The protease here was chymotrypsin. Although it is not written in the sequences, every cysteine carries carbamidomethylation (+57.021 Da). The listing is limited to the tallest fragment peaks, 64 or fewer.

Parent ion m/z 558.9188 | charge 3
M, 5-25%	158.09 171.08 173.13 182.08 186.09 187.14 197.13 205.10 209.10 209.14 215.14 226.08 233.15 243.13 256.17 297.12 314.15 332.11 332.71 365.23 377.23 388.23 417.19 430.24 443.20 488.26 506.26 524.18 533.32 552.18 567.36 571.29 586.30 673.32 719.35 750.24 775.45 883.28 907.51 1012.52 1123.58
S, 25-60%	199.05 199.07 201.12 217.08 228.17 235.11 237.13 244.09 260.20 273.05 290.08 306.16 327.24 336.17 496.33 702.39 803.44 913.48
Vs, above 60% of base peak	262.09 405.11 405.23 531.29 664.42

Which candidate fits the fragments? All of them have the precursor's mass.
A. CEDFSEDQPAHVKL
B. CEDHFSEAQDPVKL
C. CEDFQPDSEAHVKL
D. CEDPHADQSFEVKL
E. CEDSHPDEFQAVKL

Answer: A
Matched b and y ion counts: 11 for A, 3 for B, 7 for C, 3 for D and 3 for E.

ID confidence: secure
Fragment annotation: 260.20 [y2] | 262.09 [a2] | 290.08 [b2] | 306.16 [int(PAH)] | 332.11 [int(SED)] | 332.71 [y6 2+] | 365.23 [int(HVK)] | 388.23 [y7-NH3 2+] | 405.11 [b3] | 405.23 [int(PAHV)] | 496.33 [y4] | 524.18 [a4] | 533.32 [int(PAHVK)] | 552.18 [b4] | 567.36 [y5] | 664.42 [y6] | 750.24 [b6-H2O] | 775.45 [y7-NH3] | 883.28 [b7] | 907.51 [y8] | 1123.58 [y10]